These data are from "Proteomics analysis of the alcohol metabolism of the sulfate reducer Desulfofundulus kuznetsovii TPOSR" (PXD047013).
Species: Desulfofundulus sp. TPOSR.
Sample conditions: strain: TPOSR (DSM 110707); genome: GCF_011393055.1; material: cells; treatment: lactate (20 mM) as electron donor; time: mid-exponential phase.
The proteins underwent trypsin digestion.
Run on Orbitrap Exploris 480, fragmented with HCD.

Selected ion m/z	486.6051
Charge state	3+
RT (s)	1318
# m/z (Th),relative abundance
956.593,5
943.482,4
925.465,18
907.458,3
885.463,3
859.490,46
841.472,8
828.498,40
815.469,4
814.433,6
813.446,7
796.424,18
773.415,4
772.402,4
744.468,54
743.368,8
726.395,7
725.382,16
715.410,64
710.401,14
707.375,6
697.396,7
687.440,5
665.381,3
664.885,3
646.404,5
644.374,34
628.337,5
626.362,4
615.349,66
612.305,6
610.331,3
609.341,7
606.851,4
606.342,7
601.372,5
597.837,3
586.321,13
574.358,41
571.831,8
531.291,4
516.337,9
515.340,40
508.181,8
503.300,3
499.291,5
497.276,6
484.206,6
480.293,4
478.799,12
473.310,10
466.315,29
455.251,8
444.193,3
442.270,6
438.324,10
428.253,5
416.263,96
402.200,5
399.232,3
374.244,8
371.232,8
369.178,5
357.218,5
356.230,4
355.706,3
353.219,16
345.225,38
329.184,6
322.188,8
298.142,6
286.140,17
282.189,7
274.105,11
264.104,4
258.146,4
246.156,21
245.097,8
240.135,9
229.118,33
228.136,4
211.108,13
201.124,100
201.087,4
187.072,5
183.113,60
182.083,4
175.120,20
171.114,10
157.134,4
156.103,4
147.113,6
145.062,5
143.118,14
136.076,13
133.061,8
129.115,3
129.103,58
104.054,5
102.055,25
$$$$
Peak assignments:
102.055 → a1
129.115 → immonium R
143.118 → int VA-CO
145.062 → int SG
171.114 → int VA
175.120 → y1
187.072 → int GE
201.087 → int AE
201.124 → a2
211.108 → b2-H2O
229.118 → b2
240.135 → int EK-H2O
246.156 → y2
258.146 → int EK
274.105 → int SGE
298.142 → b3-H2O
345.225 → y3
353.219 → int EKL-H2O
371.232 → int EKL
399.232 → y4-NH3
402.200 → int SGEK
416.263 → y4
428.253 → int GEKL
442.270 → int EKLA
478.799 → y9++
484.206 → b5-H2O
571.831 → y11++
606.342 → y12-H2O++
612.305 → b6-H2O
615.349 → y12++
626.362 → y6-H2O
644.374 → y6
664.885 → y13++
665.381 → y13++ isotope
697.396 → y7-H2O
715.410 → y7
725.382 → b7-H2O
796.424 → b8-H2O
814.433 → b8
828.498 → y8
925.465 → b9-H2O
943.482 → b9
956.593 → y9
Assignment: EVSGEKLAEVAVAR
Certainty: 0.99
Mods: none; Chemical formula: C62H108N18O22; Precursor error: +3.4 ppm; Share of listed intensity explained: 55%; Cleavages seen: 12 of 13; Stretches of unproven order: G4-E5